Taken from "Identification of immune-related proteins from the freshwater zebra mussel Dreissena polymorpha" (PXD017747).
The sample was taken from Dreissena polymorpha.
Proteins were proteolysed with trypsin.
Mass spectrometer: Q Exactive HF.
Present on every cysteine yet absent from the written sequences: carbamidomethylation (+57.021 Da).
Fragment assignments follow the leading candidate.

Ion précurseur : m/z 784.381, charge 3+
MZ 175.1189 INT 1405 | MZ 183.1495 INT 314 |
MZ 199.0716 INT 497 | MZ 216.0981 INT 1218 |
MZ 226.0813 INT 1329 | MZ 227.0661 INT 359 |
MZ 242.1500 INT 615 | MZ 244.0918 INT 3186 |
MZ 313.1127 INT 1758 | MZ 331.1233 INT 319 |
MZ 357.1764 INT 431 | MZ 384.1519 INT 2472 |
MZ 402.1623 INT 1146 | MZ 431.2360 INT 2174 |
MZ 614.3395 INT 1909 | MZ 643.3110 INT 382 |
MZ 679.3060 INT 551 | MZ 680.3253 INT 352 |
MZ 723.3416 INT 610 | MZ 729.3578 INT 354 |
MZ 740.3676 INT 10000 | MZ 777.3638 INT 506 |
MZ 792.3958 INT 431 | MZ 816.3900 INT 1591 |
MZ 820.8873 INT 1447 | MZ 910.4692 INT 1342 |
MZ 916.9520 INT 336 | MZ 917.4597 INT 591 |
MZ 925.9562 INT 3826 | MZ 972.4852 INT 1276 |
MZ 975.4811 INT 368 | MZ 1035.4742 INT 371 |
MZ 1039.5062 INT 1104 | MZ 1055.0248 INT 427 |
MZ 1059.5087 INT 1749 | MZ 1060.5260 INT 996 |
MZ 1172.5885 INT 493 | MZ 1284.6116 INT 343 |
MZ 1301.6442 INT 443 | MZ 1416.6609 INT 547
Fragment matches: y1 (175.1189), a2 (216.0981), b2-H2O (226.0813), b2-NH3 (227.0661), b2 (244.0918), b3-H2O (313.1127), b3 (331.1233), b4-H2O (384.1519), b4 (402.1623), y5 (614.3395), internal-PISHDE (679.3060), y6 (729.3578), y14 2+ (777.3638), y7 (816.3900), y15 2+ (820.8873), y17-H2O 2+ (916.9520), b9-H2O (917.4597), y17 2+ (925.9562), y9 (972.4852), y18 2+ (975.4811), y10 (1059.5087), y11 (1172.5885), y12-NH3 (1284.6116), y12 (1301.6442), y13 (1416.6609)
Peptide: NESAVPISHDELSGVSDSSHKR 0.99
Modified residues: none
Elemental formula: C96H155N31O38
Calculated monoisotopic mass: 2350.1149 Da
Backbone bonds with an ion: 15 of 21
Precursor neutral mass: 2350.121 Da
Stretches of unproven order: N1-E2, P6-I7, G14-V15, S18-K21